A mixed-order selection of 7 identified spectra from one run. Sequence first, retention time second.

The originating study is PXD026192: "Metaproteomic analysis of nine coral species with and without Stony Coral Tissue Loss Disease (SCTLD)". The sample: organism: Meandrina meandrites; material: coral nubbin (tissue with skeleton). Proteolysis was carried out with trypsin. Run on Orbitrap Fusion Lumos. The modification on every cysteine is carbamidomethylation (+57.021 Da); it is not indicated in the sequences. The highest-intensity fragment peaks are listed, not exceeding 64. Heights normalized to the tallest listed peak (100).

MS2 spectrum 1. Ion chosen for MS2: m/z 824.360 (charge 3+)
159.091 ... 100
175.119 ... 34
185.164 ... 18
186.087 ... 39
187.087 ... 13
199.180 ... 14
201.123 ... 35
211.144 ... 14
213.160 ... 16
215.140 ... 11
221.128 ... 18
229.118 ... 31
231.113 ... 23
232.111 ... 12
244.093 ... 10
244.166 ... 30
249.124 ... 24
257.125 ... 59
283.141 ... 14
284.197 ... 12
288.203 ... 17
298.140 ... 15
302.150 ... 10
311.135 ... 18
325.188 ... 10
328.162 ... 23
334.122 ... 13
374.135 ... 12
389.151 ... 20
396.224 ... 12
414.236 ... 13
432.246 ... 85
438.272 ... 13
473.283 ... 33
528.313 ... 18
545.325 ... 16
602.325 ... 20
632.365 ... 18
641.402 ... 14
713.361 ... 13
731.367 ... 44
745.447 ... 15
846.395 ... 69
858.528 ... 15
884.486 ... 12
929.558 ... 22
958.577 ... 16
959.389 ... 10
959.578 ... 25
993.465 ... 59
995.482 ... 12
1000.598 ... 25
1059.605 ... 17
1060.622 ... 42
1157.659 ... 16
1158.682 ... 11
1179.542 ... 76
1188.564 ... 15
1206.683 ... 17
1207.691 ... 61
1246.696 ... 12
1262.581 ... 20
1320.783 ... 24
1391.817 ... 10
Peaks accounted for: immonium W (159.091), y1 (175.119), a2 (201.123), b2 (229.118), y2 (288.203), b3 (389.151), y4 (473.283), y5 (602.325), y6-H2O (713.361), y6 (731.367), y7 (846.395), y8 (993.465), y9 (1179.542), y10-CH4SO (1262.581)
Candidate sequences:
#1 VECVGDDIAWM[+15.9949]WFDEEGQLR - 0.99
Elution time: 67.4 minutes

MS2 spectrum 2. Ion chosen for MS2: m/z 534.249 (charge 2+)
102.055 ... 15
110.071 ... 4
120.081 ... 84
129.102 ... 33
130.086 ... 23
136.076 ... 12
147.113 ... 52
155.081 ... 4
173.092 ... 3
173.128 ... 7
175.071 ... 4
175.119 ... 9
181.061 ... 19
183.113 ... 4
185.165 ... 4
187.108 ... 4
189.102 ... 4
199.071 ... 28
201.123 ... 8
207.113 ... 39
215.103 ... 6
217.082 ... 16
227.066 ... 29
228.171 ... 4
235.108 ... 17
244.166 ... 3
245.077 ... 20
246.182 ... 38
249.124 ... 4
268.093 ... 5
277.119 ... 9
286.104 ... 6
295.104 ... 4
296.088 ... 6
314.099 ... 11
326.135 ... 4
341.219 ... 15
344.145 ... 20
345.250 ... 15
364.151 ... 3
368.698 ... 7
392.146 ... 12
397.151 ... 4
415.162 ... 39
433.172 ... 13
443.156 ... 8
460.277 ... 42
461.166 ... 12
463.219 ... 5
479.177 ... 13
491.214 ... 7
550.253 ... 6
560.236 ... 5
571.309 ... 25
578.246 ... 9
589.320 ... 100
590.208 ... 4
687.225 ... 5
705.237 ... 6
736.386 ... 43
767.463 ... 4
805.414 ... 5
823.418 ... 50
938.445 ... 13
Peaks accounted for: a1 (102.055), immonium F (120.081), y1-H2O (129.102), y1-NH3 (130.086), y1 (147.113), internal SV (187.108), internal FS-CO (207.113), internal DV (215.103), a2 (217.082), b2-H2O (227.066), y2-H2O (228.171), internal FS (235.108), b2 (245.077), y2 (246.182), internal VED-H2O (326.135), internal VED (344.145), a3 (364.151), b3 (392.146), b4-H2O (461.166), internal FSVE (463.219), b4 (479.177), a5 (550.253), b5-H2O (560.236), y5-H2O (571.309), b5 (578.246), y5 (589.320), y7-H2O (805.414), y7 (823.418), y8 (938.445)
Candidate sequences:
#1 EDFSVEDVK - 0.99
Elution time: 36.8 minutes

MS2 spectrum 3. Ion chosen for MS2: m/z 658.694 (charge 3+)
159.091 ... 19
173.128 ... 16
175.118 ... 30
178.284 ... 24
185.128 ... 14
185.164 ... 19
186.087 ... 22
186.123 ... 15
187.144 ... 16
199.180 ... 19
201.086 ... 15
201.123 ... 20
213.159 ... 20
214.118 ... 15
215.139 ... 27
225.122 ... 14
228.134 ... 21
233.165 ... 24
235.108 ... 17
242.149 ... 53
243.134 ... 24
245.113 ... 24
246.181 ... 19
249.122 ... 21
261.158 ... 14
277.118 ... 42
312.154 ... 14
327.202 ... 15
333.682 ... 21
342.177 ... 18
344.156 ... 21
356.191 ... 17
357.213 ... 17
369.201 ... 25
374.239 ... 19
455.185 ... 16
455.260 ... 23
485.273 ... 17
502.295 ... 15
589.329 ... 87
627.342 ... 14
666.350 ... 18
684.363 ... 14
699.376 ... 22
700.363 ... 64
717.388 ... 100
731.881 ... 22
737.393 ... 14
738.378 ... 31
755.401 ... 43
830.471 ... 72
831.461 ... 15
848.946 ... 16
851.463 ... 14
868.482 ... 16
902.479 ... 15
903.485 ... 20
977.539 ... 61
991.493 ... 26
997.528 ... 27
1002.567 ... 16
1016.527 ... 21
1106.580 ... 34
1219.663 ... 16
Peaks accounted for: internal AL (185.128), internal NV-CO (186.123), internal NV (214.118), internal LE-CO (215.139), b2-NH3 (225.122), internal VQ (228.134), internal FL-CO (233.165), b2 (242.149), internal LE (243.134), y2 (246.181), internal EF-CO (249.122), internal FL (261.158), internal EF (277.118), internal QNV (342.177), internal QSQ (344.156), b3 (356.191), y3-NH3 (357.213), y3 (374.239), b4 (455.260), y4-NH3 (485.273), y4 (502.295), y5 (589.329), b6-H2O (666.350), b6 (684.363), y6-H2O (699.376), y6-NH3 (700.363), y6 (717.388), b7-H2O (737.393), b7-NH3 (738.378), b7 (755.401), y7 (830.471), b8-NH3 (851.463), b8 (868.482), y8 (977.539), b9 (997.528), y9 (1106.580), y10 (1219.663)
Candidate sequences:
#1 LQNVQTALEFLQSQQVK - 0.99
Elution time: 57.8 minutes

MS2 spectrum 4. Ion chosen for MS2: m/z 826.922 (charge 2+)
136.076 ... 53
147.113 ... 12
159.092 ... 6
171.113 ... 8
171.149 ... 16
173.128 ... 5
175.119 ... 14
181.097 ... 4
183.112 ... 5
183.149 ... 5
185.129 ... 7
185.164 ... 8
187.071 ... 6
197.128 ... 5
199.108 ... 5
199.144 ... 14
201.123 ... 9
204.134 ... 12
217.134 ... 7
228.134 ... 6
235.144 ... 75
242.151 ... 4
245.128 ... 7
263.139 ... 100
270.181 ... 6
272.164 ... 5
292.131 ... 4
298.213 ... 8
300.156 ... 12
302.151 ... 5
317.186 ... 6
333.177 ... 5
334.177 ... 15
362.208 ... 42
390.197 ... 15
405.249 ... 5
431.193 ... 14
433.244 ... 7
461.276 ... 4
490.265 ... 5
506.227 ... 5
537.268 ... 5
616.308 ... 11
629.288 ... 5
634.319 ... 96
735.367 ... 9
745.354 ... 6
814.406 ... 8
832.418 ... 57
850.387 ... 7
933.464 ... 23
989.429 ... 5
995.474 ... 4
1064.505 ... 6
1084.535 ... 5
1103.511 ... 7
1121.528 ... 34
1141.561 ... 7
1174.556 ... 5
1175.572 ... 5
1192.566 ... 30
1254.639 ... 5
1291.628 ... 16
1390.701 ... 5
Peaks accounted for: immonium Y (136.076), y1 (147.113), internal VA (171.113), internal VV-CO (171.149), internal TP-H2O (181.097), internal GE (187.071), internal TP (199.108), internal VV (199.144), y2 (204.134), internal VAG (228.134), a2 (235.144), b2-H2O (245.128), b2 (263.139), internal VVA (270.181), internal VVV (298.213), internal TPT (300.156), internal PFG (302.151), y3 (333.177), b3 (362.208), y4 (390.197), internal MTPT (431.193), b4 (461.276), y5 (537.268), y6-H2O (616.308), internal PTPFGE (629.288), y6 (634.319), y7 (735.367), y8-H2O (814.406), y8 (832.418), y9 (933.464), y10 (1064.505), y11-H2O (1103.511), y11 (1121.528), y12-H2O (1174.556), y12 (1192.566), y13 (1291.628), y14 (1390.701)
Candidate sequences:
#1 YVVVAGMTPTPFGEGK - 0.99
Elution time: 49.2 minutes

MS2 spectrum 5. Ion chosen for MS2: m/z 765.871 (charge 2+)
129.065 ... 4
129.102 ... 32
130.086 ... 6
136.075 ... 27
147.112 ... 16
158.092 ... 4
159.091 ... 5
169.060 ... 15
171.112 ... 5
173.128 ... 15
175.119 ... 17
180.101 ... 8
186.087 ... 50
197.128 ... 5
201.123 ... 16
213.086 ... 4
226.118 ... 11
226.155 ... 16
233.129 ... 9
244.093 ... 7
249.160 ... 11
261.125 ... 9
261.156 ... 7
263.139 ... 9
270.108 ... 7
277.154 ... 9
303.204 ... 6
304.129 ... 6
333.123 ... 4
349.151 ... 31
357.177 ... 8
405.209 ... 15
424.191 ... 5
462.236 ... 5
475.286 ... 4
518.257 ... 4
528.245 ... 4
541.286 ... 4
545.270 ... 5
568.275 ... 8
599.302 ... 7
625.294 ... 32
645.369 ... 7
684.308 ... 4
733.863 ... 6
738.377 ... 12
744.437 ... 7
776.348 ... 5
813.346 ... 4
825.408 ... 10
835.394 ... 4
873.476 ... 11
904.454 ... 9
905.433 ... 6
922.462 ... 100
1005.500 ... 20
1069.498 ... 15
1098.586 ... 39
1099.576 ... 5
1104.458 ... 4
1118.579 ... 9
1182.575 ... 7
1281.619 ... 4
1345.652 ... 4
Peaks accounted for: y1-H2O (129.102), y1-NH3 (130.086), immonium Y (136.075), y1 (147.112), a2 (158.092), b2-NH3 (169.060), internal IG (171.112), internal SI-CO (173.128), b2 (186.087), internal SI (201.123), internal YL-CO (249.160), internal LM[+15.9949] (261.125), y2 (261.156), internal YL (277.154), b3 (349.151), y4 (405.209), internal YLM[+15.9949] (424.191), b4 (462.236), internal PSIGY (518.257), b5-CH4SO (545.270), y5 (568.275), y6 (625.294), precursor-CH4SO^2 (733.863), y7 (738.377), y8 (825.408), y9-H2O (904.454), y9-NH3 (905.433), y9 (922.462), y10-CH4SO (1005.500), y10 (1069.498), y11-CH4SO (1118.579), y11 (1182.575), y12 (1345.652)
Candidate sequences:
#1 GQYLM[+15.9949]PSIGYGSNK - 0.90
Probable co-eluting peptide: GDPYPQEVAATVQR (2+, m/z 765.88): y1 (175.119), b3 (270.108), y6 (645.369), y7 (744.437), y8 (873.476), y10 (1098.586)
Elution time: 37.4 minutes

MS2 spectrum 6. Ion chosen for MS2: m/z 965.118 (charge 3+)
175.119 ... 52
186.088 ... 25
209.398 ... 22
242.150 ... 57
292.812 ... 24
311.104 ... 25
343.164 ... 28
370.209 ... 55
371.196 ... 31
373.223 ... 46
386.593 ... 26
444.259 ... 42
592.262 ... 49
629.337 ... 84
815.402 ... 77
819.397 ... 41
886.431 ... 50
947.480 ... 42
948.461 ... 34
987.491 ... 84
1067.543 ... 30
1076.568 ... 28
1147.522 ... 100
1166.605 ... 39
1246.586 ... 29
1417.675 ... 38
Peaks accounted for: y1 (175.119), internal GQ (186.088), b3 (242.150), internal YM[+15.9949] (311.104), internal DVQ (343.164), y3 (373.223), y4 (444.259), y6 (629.337), y8 (815.402), y9 (886.431), y10 (987.491), b10 (1067.543), y11 (1147.522), b11 (1166.605), y12 (1246.586), y14 (1417.675)
Candidate sequences:
#1 AGIKPEDVQEVYM[+15.9949]GNVCTAGEGQAPTR - 0.99
Elution time: 40.4 minutes

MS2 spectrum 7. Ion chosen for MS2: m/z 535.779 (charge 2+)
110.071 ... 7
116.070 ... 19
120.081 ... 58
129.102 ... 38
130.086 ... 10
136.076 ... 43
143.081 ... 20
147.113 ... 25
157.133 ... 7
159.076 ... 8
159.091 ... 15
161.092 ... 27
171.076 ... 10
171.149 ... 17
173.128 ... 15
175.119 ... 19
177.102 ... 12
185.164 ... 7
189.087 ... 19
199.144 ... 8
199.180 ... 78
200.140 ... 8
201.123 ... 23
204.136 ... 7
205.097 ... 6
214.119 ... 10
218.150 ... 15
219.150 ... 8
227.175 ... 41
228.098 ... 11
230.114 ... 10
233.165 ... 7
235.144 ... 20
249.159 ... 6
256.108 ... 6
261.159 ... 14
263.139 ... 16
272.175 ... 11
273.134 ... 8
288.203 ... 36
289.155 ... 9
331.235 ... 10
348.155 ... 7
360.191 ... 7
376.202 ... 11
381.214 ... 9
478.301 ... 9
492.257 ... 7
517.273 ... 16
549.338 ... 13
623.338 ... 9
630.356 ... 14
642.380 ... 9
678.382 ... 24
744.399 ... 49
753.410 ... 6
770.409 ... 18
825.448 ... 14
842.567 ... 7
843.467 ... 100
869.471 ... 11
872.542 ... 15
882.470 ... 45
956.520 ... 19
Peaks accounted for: immonium F (120.081), y1-H2O (129.102), y1-NH3 (130.086), y1 (147.113), a2 (161.092), b2-H2O (171.076), b2 (189.087), y2-H2O (200.140), y2-NH3 (201.123), y2 (218.150), b3-H2O (228.098), y3 (331.235), internal FEA (348.155), y4 (478.301), y5 (549.338), y6 (678.382), y7 (825.448), y8 (882.470)
Candidate sequences:
#1 STGFEAFLAK - 0.99
Elution time: 46.6 minutes